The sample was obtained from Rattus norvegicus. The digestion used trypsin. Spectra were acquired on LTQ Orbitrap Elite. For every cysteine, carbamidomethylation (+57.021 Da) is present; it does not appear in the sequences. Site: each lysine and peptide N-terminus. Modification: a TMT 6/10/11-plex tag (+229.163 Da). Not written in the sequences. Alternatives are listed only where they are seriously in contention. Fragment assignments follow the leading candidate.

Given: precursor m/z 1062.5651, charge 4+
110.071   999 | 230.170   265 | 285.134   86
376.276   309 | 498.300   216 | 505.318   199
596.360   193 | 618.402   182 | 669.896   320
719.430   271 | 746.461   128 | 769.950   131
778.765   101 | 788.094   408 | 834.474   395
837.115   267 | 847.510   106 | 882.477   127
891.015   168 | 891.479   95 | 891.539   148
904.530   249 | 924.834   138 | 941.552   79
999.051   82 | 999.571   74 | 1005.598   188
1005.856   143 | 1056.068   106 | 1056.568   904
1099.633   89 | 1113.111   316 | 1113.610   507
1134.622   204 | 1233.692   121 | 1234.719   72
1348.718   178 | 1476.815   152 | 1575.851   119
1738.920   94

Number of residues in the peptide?
A total of 31 residues.

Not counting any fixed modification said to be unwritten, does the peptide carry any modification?
Negative.

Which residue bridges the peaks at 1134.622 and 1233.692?
Delta = 99.070; match: valine (V) (residue mass 99.068).

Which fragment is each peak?
376.276 (y1 +K) | 505.318 (y2 +E) | 618.402 (y3 +L) | 746.461 (y4 +Q) | 847.510 (y5 +T) | 904.530 (y6 +G) | 1134.622 (y8 +ET) | 1233.692 (y9 +V) | 1348.718 (y10 +D) | 1575.851 (y12 +VQ) | 1738.920 (y13 +Y) | 498.300 (b5++) | 596.360 (b7++ +PV) | 669.896 (b8++ +F) | 719.430 (b9++ +V) | 769.950 (b10++ +T) | 834.474 (b11++ +E) | 891.015 (b12++ +I) | 999.051 (b14++ +TD) | 1056.568 (b15++ +D) | 1113.111 (b16++ +L) | 788.094 (b17+++ +H) | 837.115 (b18+++ +F) | 891.479 (b19+++ +Y) | 285.134 (internal HF) | 110.071 (imm H) | 230.170 (cleaved tag) | 1113.610 (b16++ iso1)

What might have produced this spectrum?
#1 SASYKPVFVTEITDDLHFYVQDVETGTQLEK (firm)

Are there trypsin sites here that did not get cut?
The peptide contains none.

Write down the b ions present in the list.
b5, b7, b8, b9, b10, b11, b12, b14, b15, b16, b17, b18 and b19.